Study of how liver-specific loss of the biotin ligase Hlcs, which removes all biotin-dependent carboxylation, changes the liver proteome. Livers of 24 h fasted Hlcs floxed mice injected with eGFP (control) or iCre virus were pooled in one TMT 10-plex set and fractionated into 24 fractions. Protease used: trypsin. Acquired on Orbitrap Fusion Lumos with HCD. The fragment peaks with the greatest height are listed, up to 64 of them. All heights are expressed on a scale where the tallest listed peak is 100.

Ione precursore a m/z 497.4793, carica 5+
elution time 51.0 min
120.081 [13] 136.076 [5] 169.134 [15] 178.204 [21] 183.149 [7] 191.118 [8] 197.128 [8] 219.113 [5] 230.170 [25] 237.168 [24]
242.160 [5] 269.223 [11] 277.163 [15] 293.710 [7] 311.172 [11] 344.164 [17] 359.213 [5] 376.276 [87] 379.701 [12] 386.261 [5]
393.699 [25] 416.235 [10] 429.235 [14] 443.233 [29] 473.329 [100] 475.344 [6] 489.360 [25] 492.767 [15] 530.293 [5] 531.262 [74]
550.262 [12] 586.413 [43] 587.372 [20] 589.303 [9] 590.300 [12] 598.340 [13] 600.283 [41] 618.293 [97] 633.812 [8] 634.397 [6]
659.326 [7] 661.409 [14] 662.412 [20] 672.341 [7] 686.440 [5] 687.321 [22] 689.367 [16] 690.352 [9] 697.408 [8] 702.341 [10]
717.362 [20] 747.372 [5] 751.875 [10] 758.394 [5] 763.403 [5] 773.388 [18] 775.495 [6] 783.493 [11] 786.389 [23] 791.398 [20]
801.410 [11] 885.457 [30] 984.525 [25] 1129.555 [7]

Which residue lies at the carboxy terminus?
K (lysine).

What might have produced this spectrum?
(+229.16)-GEDSVPDTVHHVVVPVNPK(+229.16) (prob. 0.99)

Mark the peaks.
169.13 internal VP-CO, 197.13 internal VP, 230.17 cleaved tag, 237.17 y2++, 311.17 internal PVN, 376.28 y1, 416.24 b2, 473.33 y2, 531.26 b3, 550.26 internal PDTVH, 587.37 y3, 590.30 a4, 600.28 b4-H2O, 618.29 b4, 633.81 b10++, 686.44 y4, 687.32 internal PDTVHH, 689.37 a5, 702.34 b11++, 717.36 b5, 751.88 b12++, 783.49 y5, 801.41 b13++, 1129.56 b9

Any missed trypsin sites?
It has none.

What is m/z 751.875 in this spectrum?
The ion at m/z 751.875 is b12++, corresponding to the first 12 residues (GEDSVPDTVHHV), charge 2+.